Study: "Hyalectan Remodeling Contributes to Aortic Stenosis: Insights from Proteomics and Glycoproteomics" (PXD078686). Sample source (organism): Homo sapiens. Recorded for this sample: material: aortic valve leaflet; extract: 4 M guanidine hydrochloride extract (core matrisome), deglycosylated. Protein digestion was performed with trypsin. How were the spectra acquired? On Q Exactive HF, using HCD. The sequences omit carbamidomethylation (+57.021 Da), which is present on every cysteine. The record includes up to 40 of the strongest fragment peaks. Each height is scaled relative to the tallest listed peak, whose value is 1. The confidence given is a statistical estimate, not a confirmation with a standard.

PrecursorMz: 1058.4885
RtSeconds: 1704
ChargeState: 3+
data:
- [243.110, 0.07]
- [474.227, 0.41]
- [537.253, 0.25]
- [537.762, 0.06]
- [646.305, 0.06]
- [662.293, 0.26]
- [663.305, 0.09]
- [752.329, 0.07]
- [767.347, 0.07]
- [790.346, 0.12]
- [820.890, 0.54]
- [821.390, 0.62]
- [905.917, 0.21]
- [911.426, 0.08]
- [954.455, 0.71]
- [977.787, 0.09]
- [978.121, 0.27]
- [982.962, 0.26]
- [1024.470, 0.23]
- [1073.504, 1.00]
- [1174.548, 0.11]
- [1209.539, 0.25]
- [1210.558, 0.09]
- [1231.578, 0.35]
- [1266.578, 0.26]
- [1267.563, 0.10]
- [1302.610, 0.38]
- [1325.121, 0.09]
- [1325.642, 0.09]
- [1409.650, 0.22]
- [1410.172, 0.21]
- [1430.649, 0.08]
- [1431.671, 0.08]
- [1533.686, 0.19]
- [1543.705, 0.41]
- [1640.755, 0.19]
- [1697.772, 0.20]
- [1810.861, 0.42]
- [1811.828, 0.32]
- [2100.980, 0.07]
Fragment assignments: 243.110 -> b4+; 474.227 -> y4+; 537.253 -> y10++; 662.293 -> y6+; 767.347 -> b19++; 790.346 -> y7+; 820.890 -> y17++; 821.390 -> y17++ M+1; 905.917 -> y19++; 954.455 -> y20++; 982.962 -> y21++; 1073.504 -> y10+; 1174.548 -> y11+; 1209.539 -> b15+; 1231.578 -> y12+; 1266.578 -> b16+; 1302.610 -> y13+; 1409.650 -> y31++; 1430.649 -> y15+; 1533.686 -> b19+; 1543.705 -> y16+; 1640.755 -> y17+; 1697.772 -> y18+; 1810.861 -> y19+; 2100.980 -> b26+
Call: GGAGP[Oxidation]P[Oxidation]GP[Oxidation]EGGKGAAGPP[Oxidation]GPP[Oxidation]GAAGTP[Oxidation]GLQGMP[Oxidation]GER 40%
Precursor neutral mass: 3172.444 Da